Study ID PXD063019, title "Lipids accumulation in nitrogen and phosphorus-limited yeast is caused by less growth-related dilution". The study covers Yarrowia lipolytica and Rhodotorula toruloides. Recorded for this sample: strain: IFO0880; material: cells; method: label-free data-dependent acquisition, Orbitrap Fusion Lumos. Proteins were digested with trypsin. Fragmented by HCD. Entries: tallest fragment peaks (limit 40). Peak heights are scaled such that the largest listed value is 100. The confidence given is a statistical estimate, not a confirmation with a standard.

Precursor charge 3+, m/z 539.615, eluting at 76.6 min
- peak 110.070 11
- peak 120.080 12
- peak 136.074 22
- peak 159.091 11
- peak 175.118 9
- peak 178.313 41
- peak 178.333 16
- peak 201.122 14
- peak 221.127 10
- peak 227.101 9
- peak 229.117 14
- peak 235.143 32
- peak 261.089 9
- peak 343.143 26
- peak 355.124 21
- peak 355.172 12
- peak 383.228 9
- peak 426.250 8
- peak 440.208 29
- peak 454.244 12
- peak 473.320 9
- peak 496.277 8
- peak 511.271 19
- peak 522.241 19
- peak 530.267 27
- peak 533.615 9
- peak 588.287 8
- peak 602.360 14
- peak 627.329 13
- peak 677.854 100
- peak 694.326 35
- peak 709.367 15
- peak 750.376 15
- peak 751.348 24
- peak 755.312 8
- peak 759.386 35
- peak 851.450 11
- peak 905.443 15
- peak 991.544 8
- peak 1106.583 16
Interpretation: VYTFDEFIELGRK
ID confidence: almost certain
Theoretical neutral mass: 1615.8246 Da; Share of listed intensity explained: 41%; Cleavages seen: 8 of 12; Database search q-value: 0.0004; Residues the ladder does not order: F7-I8, L10-K13
Labelled peaks: 677.854 is y11++; 759.386 is y12++; 235.143 is a2; 136.074 is Imm-Y; 1106.583 is y9; 750.376 is y12-H2O++; 602.360 is y5; 627.329 is y10++; 120.080 is Imm-F; 473.320 is y4; 533.615 is p-H2O+++; 496.277 is y8++; 755.312 is b6; 991.544 is y8